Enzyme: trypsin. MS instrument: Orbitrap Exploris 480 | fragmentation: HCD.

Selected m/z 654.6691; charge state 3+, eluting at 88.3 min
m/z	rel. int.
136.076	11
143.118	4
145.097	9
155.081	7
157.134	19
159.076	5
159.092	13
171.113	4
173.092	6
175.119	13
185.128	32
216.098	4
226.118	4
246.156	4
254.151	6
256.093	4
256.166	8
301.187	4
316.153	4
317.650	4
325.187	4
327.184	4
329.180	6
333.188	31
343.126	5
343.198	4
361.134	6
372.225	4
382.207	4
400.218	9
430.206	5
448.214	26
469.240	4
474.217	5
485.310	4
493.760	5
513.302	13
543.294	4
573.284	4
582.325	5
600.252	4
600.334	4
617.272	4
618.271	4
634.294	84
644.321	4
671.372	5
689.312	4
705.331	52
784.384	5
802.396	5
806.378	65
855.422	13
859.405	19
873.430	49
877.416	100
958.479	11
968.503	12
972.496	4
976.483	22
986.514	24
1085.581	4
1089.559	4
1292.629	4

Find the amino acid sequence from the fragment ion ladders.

The precursor, m/z 654.6691 with charge state 3+, has neutral mass 1960.985 Da.

y series from the C-terminal end, starting value H2O + H+ (19.018):
y1 175.119: +156.101 = R
y2 246.156: +71.037 = A
y3 333.188: +87.032 = S
y4 448.214: +115.026 = D
y5 634.294: +186.080 = W
y6 705.331: +71.037 = A
y7 806.378: +101.047 = T
y8 877.416: +71.038 = A
y9 976.483: +99.067 = V
y10 1089.559: +113.076 = L/I
Beyond the last y ion, up to the whole peptide (MH+): 872.43 = a gap, not read here

b ions, from the N-terminus, starting at a proton (1.007):
b2 185.128: +184.121 = a gap consistent with A + L/I
b3 256.166: +71.038 = A
b4 343.198: +87.032 = S
b5 400.218: +57.020 = G
b6 513.302: +113.084 = L/I
b7 600.334: +87.032 = S
b8 671.372: +71.038 = A
b10 873.430: +202.058 = a gap consistent with A + M, or C + V, or D + S
b11 986.514: +113.084 = L/I
b12 1085.581: +99.067 = V

Sequence with mass gaps: [184.121]ASGLSA[202.058]LVATAWDSAR. I and L are not distinguished.

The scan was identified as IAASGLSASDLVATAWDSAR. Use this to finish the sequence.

184.121 = IA (calculated 184.121)
202.058 = SD (calculated 202.059)
Total: 1960.985 Da calculated, 1960.985 Da from the precursor.

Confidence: 99%
Fragment ions:
ion	m/z
int(GL-CO)	143.118
int(AT-CO)	145.097
int(AT-H2O)	155.081
a(2)	157.134
int(AS)	159.076
W immonium	159.092
int(GL)	171.113
int(AT)	173.092
y(1)	175.119
b(2)	185.128
y(4)-NH3++	216.098
y(2)	246.156
b(3)	256.166
y(5)++	317.650
b(4)-H2O	325.187
int(ASGL)	329.180
y(3)	333.188
b(4)	343.198
int(SASD)	361.134
a(5)	372.225
b(5)-H2O	382.207
b(5)	400.218
y(4)-H2O	430.206
y(4)	448.214
a(6)	485.310
b(6)	513.302
b(7)-H2O	582.325
b(7)	600.334
y(5)-NH3	617.272
y(5)	634.294
b(8)	671.372
y(6)	705.331
y(7)	806.378
b(10)-H2O	855.422
y(8)-H2O	859.405
b(10)	873.430
y(8)	877.416
y(9)-H2O	958.479
b(11)-H2O	968.503
y(9)	976.483
b(11)	986.514
b(12)	1085.581
y(10)	1089.559